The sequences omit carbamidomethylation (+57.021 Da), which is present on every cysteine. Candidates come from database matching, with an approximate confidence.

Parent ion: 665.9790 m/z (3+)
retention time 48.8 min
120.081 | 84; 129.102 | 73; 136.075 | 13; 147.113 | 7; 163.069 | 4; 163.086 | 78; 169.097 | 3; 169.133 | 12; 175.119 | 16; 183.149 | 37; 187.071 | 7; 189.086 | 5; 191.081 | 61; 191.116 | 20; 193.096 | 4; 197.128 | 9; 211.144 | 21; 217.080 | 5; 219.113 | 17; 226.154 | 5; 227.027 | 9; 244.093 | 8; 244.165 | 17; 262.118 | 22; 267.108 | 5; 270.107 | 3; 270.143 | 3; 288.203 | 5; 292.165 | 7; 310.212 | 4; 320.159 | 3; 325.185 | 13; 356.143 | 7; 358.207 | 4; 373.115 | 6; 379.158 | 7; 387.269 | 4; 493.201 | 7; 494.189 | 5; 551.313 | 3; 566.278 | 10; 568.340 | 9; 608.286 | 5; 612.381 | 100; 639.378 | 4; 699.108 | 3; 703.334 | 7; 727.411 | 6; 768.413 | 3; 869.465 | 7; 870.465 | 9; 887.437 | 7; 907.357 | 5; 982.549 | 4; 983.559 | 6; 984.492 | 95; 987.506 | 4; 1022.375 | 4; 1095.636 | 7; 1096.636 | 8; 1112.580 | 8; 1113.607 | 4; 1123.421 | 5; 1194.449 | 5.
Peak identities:
175.12	y1+
288.20	y2+
387.27	y3+
612.38	y5+
727.41	y6+
887.44	y7+
984.49	y8+
1112.58	y9+
191.08	b1+
262.12	b2+
163.09	a1+
187.07	int(GE)
189.09	int(TD-CO)
217.08	int(TD)
226.15	int(KP)
244.09	int(GEG)
292.17	int(YK)
325.19	int(PQV)
373.12	int(PCD)
120.08	immonium F
136.08	immonium Y
Assignment: (+43.01)-FATDGEGYKPCDPQVIR (prob. 0.80)
Observed mass: 1994.915 Da

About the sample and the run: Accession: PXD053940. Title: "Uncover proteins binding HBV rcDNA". The sample was prepared from Homo sapiens. The sample: strain: HepG2-NTCP-K7; material: cell extract; time: 5 min; extract: streptavidin bead pull-down, urea elution. Proteins were subjected to digestion with trypsin. How were the spectra acquired? On Orbitrap Exploris 480, using HCD.